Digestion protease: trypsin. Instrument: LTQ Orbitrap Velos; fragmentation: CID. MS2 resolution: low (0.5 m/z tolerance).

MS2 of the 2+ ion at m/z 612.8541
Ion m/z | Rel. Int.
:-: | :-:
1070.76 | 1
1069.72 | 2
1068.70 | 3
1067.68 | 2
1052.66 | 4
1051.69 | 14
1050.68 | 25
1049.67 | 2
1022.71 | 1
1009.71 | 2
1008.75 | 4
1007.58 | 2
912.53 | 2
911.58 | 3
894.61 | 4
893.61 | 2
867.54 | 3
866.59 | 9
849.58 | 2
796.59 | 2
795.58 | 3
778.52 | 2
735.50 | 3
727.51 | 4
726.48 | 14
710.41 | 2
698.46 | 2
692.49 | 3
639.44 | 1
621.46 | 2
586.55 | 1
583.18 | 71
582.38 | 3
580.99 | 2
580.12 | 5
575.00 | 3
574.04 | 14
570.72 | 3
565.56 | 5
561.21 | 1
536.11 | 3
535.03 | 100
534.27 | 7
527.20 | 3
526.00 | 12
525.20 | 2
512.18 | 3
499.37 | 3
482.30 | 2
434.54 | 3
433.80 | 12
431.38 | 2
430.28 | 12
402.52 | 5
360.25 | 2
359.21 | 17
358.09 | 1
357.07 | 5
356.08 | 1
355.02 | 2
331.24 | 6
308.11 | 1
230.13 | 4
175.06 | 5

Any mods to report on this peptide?
Yes: a TMT 6/10/11-plex tag on the N-terminus.

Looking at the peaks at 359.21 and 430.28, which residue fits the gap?
Taking the difference yields 71.07, in agreement with alanine (A), residue mass 71.04.

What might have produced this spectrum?
(+229.16)-EAPAQPARR [99%]

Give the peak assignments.
175.06: y1, 359.21: b1, 360.25: b1 iso1, 430.28: b2, 431.38: b2 iso1, 433.80: y8++, 526.00: b8++, 726.48: b5, 727.51: b5 iso1, 778.52: y7-NH3, 866.59: y8, 867.54: y8 iso1, 894.61: b7, 1050.68: b8, 1051.69: b8 iso1

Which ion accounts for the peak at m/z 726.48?
The signal at m/z 726.48 is annotated b5: the first 5 residues (EAPAQ), charge 1+.

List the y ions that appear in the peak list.
y1 and y8.